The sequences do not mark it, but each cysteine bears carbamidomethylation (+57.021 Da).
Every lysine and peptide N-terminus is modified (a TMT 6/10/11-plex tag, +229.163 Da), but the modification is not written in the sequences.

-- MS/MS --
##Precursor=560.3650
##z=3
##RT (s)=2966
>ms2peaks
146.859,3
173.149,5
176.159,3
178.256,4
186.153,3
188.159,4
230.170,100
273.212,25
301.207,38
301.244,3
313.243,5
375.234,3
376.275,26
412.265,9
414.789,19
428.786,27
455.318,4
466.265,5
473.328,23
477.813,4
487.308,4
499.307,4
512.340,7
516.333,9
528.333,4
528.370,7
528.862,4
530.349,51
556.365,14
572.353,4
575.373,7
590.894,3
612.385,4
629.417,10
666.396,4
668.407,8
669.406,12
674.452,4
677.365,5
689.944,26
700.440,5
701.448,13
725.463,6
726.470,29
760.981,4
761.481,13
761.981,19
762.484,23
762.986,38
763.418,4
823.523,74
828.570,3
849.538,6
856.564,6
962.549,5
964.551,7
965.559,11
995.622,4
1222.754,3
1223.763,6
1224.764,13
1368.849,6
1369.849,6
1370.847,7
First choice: APTKPPVGPK, probability 99%
Modified residues: only the fixed ones; Elemental formula: C70[13C]12H138N15[15N]3O18; Explained intensity: 61%; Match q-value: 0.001; Organism: Homo sapiens
Peak assignments: whole tag (230.170) | y6 (823.523) | y3 (530.349) | b1 (301.207) | y5 (726.470) | b4 2+ (428.786) | y1 (376.275) | y9 2+ (689.944) | a1 (273.212) | y2 (473.328) | internal PTK (556.365) | y4 (629.417) | y6 2+ (412.265) | b7 2+ (575.373) | y3-H2O (512.340) | b4 (856.564) | internal PTKPPV (849.538) | y2-H2O (455.318) | b3 (499.307) | y4-NH3 (612.385) | y7 2+ (590.894) | a4 (828.570)

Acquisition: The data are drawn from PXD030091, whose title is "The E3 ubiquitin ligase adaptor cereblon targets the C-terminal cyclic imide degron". Species listed for the study: Homo sapiens and Bos taurus. Conditions of this sample: strain: MM.1S; material: cells. Proteins were cut into peptides with trypsin. The peptide ions were fragmented by HCD; the mass spectrometer was Orbitrap Fusion Lumos.